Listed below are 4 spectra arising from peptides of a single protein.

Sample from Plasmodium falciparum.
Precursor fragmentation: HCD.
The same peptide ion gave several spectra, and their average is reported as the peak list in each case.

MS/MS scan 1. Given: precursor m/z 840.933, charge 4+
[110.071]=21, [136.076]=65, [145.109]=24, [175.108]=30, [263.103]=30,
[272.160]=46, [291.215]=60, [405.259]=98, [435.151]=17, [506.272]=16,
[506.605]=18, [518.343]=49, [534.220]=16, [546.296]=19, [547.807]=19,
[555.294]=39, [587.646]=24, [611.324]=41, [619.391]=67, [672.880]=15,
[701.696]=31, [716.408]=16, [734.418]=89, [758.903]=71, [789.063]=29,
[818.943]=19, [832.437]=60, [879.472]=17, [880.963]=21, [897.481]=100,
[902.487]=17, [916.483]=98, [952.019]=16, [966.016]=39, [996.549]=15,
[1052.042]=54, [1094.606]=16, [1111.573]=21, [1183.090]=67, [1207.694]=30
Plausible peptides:
1. [iTRAQ4plex]-EDRVSHLLIHGDFPAVGDFDVYDTLNK[iTRAQ4plex] (almost certain)
Fragment ions: 110.071 [immonium H]; 136.076 [immonium Y]; 145.109 [intact tag]; 263.103 [internal DF]; 291.215 [y1]; 405.259 [y2]; 435.151 [internal GDFD]; 506.272 [b12^3+]; 506.605 [b12^3+ M+1]; 518.343 [y3]; 547.807 [b8^2+]; 555.294 [b13^3+]; 587.646 [b14^3+]; 611.324 [b15^3+]; 619.391 [y4]; 672.880 [b10^2+]; 701.696 [b18^3+]; 716.408 [y5-H2O]; 734.418 [y5]; 758.903 [b12^2+]; 789.063 [b20^3+]; 832.437 [b13^2+]; 879.472 [y6-H2O]; 880.963 [b14^2+]; 897.481 [y6]; 916.483 [b15^2+]; 966.016 [b16^2+]; 996.549 [y7]; 1052.042 [b18^2+]; 1094.606 [b8]; 1111.573 [y8]; 1183.090 [b20^2+]; 1207.694 [b9]

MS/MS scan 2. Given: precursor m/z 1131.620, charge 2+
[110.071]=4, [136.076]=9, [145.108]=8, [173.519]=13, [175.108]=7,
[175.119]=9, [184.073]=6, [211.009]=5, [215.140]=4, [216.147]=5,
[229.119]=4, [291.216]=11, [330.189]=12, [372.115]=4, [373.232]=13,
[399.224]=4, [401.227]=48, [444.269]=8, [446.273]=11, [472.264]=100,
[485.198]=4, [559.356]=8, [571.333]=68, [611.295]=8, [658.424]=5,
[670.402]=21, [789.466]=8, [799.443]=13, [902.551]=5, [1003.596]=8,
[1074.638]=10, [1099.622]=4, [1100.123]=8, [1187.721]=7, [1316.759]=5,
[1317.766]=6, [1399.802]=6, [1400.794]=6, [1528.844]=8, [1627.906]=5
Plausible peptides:
1. [iTRAQ4plex]-ANAAVVEM[Oxidation]ELATLMVIGTLR (almost certain)
Fragment ions: 145.108 [intact tag]; 175.119 [y1]; 215.140 [internal TL]; 216.147 [b1]; 229.119 [internal VE]; 330.189 [b2]; 373.232 [a3]; 399.224 [internal AVVE]; 401.227 [b3]; 444.269 [a4]; 446.273 [y4]; 472.264 [b4]; 559.356 [y5]; 571.333 [b5]; 658.424 [y6]; 670.402 [b6]; 789.466 [y7]; 799.443 [b7]; 902.551 [y8]; 1003.596 [y9]; 1074.638 [y10]; 1099.622 [p-CH4SO^2+]; 1100.123 [p-CH4SO^2+ M+1]; 1187.721 [y11]; 1316.759 [y12]; 1317.766 [y12 M+1]; 1399.802 [y13-CH4SO]; 1400.794 [y13-CH4SO M+1]; 1528.844 [y14-CH4SO]; 1627.906 [y15-CH4SO]

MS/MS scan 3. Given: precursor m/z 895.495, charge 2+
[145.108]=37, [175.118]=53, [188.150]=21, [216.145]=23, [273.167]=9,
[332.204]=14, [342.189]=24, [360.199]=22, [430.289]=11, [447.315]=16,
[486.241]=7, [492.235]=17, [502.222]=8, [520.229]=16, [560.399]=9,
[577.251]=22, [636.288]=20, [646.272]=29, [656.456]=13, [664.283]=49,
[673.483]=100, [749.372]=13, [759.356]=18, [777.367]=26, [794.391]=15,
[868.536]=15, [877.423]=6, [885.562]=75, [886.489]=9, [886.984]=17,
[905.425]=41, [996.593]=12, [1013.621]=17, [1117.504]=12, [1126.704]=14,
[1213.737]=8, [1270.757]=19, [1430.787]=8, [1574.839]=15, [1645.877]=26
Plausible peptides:
1. [iTRAQ4plex]-AGSC[Carbamidomethyl]GSLQPDLIK[iTRAQ4plex]R (almost certain)
Fragment ions: 145.108 [intact tag]; 175.118 [y1]; 188.150 [a1]; 216.145 [b1]; 273.167 [b2]; 332.204 [a3]; 342.189 [b3-H2O]; 360.199 [b3]; 430.289 [y2-NH3]; 447.315 [y2]; 492.235 [a4]; 502.222 [b4-H2O]; 520.229 [b4]; 560.399 [y3]; 577.251 [b5]; 636.288 [a6]; 646.272 [b6-H2O]; 656.456 [y4-NH3]; 664.283 [b6]; 673.483 [y4]; 749.372 [a7]; 759.356 [b7-H2O]; 777.367 [b7]; 868.536 [y6-NH3]; 877.423 [a8]; 885.562 [y6]; 886.489 [p-H2O^2+]; 886.984 [p-NH3^2+]; 905.425 [b8]; 996.593 [y7-NH3]; 1013.621 [y7]; 1117.504 [b10]; 1126.704 [y8]; 1213.737 [y9]; 1270.757 [y10]; 1430.787 [y11]; 1574.839 [y13]

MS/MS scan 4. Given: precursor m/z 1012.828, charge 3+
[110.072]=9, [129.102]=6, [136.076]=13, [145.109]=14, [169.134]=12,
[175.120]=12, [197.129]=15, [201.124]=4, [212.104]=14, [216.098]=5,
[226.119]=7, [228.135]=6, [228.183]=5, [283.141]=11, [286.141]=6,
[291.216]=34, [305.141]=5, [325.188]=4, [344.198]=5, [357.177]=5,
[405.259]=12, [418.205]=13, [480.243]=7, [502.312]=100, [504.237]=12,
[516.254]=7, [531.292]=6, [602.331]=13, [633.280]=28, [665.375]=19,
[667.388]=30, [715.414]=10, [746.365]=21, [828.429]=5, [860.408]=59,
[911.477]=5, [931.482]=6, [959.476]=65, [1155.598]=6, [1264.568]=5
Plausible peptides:
1. [iTRAQ4plex]-C[Carbamidomethyl]AQELNVPVFNGISVSSDM[Oxidation]YYPNK[iTRAQ4plex] (almost certain)
Fragment ions: 136.076 [immonium Y]; 145.109 [intact tag]; 169.134 [internal VP-CO]; 197.129 [internal VP]; 201.124 [internal IS]; 212.104 [internal PN]; 228.135 [internal LN]; 291.216 [y1]; 305.141 [b1]; 344.198 [internal PVF]; 357.177 [internal ELN]; 405.259 [y2]; 418.205 [internal VFNG]; 502.312 [y3]; 504.237 [b3]; 633.280 [b4]; 665.375 [y4]; 746.365 [b5]; 860.408 [b6]; 911.477 [y6-CH4SO]; 931.482 [a7]; 959.476 [b7]; 1155.598 [b9]; 1264.568 [y9]

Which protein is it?
Purine nucleoside phosphorylase (PNP, Q8I3X4).

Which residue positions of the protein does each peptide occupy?
AGSCGSLQPDLIKR (89-102), EDRVSHLLIHGDFPAVGDFDVYDTLNK (114-140), CAQELNVPVFNGISVSSDMYYPNK (141-164), ANAAVVEMELATLMVIGTLR (176-195).

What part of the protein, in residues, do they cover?
The peptides include 85 of the 245 residues of the protein (35%).